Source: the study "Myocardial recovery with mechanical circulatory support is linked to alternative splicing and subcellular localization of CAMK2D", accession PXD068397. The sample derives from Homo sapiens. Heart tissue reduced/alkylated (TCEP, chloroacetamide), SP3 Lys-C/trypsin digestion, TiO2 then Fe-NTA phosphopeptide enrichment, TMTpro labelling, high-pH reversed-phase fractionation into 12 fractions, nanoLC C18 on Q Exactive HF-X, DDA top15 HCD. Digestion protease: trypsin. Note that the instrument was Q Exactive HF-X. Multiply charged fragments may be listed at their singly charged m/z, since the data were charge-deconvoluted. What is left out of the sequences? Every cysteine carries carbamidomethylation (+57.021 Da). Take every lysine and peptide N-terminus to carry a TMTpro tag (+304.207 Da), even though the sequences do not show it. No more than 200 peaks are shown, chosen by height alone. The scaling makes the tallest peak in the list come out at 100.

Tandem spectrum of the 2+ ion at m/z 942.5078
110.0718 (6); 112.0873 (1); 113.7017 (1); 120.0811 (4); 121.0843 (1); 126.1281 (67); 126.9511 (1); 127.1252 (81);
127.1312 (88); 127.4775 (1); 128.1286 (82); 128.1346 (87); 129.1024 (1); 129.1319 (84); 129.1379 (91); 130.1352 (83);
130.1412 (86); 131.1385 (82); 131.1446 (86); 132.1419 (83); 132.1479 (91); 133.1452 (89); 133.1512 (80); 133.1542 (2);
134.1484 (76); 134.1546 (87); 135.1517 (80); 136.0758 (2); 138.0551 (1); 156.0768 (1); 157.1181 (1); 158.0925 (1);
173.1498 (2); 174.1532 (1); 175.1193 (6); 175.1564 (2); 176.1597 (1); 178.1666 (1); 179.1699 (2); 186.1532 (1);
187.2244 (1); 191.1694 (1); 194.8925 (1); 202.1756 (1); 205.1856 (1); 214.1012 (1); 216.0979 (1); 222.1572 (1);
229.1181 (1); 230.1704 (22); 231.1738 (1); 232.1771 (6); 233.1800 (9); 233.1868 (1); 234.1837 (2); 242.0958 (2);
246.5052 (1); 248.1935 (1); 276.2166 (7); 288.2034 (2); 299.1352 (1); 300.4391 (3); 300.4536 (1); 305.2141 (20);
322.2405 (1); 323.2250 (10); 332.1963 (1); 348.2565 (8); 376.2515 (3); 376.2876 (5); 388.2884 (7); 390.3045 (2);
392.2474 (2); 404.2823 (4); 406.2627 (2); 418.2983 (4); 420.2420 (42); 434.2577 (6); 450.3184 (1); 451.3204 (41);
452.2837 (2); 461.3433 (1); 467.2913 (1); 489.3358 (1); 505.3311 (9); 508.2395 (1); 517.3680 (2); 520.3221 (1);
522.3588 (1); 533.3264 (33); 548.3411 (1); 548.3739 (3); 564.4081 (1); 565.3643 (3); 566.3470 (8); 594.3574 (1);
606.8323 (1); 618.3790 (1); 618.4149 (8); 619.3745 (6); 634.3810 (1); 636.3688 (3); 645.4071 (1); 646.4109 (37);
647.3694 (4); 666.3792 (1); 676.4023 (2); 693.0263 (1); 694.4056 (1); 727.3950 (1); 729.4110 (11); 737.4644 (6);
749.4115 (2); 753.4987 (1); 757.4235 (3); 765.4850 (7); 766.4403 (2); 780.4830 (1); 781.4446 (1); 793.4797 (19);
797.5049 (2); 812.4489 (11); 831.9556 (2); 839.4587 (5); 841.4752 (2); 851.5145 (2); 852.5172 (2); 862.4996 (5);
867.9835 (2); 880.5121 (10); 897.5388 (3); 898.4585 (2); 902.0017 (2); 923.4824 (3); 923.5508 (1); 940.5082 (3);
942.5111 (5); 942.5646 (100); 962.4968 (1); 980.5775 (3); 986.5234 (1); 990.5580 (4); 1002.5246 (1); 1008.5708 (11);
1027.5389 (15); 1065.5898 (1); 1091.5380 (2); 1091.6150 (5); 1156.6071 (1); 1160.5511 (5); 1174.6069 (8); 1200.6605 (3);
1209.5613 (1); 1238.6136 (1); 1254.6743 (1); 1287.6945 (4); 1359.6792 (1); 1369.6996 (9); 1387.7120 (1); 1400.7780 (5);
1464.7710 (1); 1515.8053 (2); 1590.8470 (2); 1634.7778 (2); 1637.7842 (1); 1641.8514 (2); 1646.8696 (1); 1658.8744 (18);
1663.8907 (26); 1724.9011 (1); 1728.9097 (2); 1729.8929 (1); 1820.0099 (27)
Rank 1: DLLFSQM[+15.9949]YDK
Probability: 0.99
Could also be: nothing close
Monoisotopic mass: 1882.9996 Da | Precursor error: +0.8 ppm | Explained intensity: 81% | Bond coverage: 9 of 9 | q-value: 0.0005 | Taxon: Homo sapiens | Residues the ladder does not order: none
Peaks accounted for: 132.15 is tag reporter; 129.14 is tag reporter; 133.15 is tag reporter; 127.13 is tag reporter; 128.13 is tag reporter; 134.15 is tag reporter; 130.14 is tag reporter; 131.14 is tag reporter; 129.13 is tag reporter; 132.14 is tag reporter; 130.14 is tag reporter; 131.14 is tag reporter; 128.13 is tag reporter; 127.13 is tag reporter; 133.15 is tag reporter; 135.15 is tag reporter; 134.15 is tag reporter; 126.13 is tag reporter; 420.24 is b1; 451.32 is y1; 646.41 is b3; 533.33 is b2; 305.21 is cleaved tag; 793.48 is b4; 1027.54 is y6-CH4SO; 812.45 is y4-CH4SO; 729.41 is y3; 1008.57 is b6; 880.51 is b5; 1369.70 is b9-CH4SO; 505.33 is a2; 1174.61 is y7-CH4SO; 566.35 is y2; 618.41 is a3; 765.49 is a4; 1091.62 is b7-CH4SO; 862.50 is b5-H2O; 942.51 is precursor 2+; 1400.78 is y9-CH4SO; 1287.69 is y8-CH4SO; 120.08 is imm(F); 990.56 is b6-H2O; 980.58 is a6; 940.51 is y5-CH4SO; 136.08 is imm(Y); 852.52 is a5; 392.25 is a1; 1091.54 is y6; 133.15 is tag reporter; 1254.67 is b8-CH4SO; 1464.77 is y9; 548.34 is y2-H2O; 1238.61 is y7; 121.08 is imm(F) isotope